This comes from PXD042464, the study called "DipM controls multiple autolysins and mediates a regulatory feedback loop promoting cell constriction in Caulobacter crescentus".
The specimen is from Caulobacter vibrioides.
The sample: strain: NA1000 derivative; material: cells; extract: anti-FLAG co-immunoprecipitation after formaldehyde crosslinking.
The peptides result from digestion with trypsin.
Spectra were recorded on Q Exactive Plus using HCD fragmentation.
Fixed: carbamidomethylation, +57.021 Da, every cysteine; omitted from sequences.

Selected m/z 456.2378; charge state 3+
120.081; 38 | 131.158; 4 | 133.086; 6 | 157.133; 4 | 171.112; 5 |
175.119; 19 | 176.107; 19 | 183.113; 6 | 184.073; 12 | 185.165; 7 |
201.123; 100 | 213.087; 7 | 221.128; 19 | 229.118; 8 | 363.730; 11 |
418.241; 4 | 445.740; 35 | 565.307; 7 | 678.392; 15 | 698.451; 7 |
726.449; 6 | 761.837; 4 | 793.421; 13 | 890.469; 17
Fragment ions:
201.12 → a2
120.08 → Imm-F
445.74 → y7++
175.12 → y1
890.47 → y7
678.39 → y5
793.42 → y6
229.12 → b2
213.09 → internal PD
565.31 → y4
418.24 → y3
Putative peptide: DLFTPDLFKDR (prob. 0.99)
Formula: C63H95N15O19
Theoretical neutral mass: 1365.6929 Da
Bonds covered: 7 of 10
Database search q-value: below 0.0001
Measured neutral mass: 1365.692 Da
Stretches of unproven order: D1-L2, F3-T4, K9-D10